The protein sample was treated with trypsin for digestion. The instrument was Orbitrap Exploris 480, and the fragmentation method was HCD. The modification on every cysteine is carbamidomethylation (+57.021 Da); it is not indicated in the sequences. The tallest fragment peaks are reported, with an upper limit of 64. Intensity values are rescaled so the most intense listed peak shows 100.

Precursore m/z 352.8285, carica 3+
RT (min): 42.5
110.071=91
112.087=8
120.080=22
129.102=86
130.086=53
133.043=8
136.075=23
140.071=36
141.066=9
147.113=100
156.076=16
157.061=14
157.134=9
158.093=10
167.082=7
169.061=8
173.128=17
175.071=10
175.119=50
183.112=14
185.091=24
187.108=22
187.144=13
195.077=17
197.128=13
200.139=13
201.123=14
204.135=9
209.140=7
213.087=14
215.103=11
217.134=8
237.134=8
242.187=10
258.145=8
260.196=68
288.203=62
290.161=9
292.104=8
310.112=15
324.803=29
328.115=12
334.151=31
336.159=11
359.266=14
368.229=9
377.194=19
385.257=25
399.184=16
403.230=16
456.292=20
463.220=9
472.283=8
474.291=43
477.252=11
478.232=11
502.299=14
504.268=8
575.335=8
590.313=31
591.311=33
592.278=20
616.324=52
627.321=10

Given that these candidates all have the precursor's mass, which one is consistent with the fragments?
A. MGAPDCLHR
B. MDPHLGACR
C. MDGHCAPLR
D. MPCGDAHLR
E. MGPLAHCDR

Candidate C.

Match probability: 99%
Interpreted peaks:
110.071 → immonium H
288.203 → y2
616.324 → y5
175.119 → y1
385.257 → y3
456.292 → y4
377.194 → y6++
158.093 → y1-NH3
463.220 → y8++
368.229 → y3-NH3
133.043 → immonium C(cam)
112.087 → immonium R-NH3